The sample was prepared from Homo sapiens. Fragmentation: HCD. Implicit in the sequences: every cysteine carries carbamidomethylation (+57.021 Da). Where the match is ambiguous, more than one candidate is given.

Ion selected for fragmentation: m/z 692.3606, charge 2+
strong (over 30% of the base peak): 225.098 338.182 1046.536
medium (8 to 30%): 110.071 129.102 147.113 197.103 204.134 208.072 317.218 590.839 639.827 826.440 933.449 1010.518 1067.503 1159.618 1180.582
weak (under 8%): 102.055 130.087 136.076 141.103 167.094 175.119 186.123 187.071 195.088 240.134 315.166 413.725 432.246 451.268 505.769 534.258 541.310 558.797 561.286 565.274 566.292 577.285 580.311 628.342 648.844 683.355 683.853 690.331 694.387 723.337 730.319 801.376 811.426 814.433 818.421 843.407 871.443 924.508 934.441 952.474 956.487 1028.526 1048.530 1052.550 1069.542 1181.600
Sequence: SHIIDKEEDIGK, probability 99%
Chemical formula: C59H98N16O22 | Precursor mass error: +1.8 ppm | Cleavages seen: 11 of 11 | Protein match: Calcium-independent phospholipase A2-gamma (PNPLA8, Q9NP80) | Location: 175-186 | Organism: Homo sapiens | Stretches of unproven order: none
Identified fragments: b_2+ (225.098) | b_3+ (338.182) | y_9+ (1046.536) | y_2+ (204.134) | y_1-H2O+ (129.102) | y_10+ (1159.618) | y_3+ (317.218) | y_8+ (933.449) | y_1+ (147.113) | b_9+ (1067.503) | a_2+ (197.103) | H immonium (110.071) | b_10+ (1180.582) | y_11++ (648.844) | y_7+ (818.421) | precursor-H2O++ 13C (683.853) | precursor-H2O++ (683.355) | y_1-NH3+ (130.087) | y_5+ (561.286) | b_4+ (451.268) | b_5+ (566.292) | y_6+ (690.331) | b_9++ (534.258) | y_4+ (432.246) | y_2-H2O+ (186.123) | b_8+ (952.474) | E immonium (102.055) | y_10++ (580.311) | y_9-H2O+ (1028.526) | b_6+ (694.387)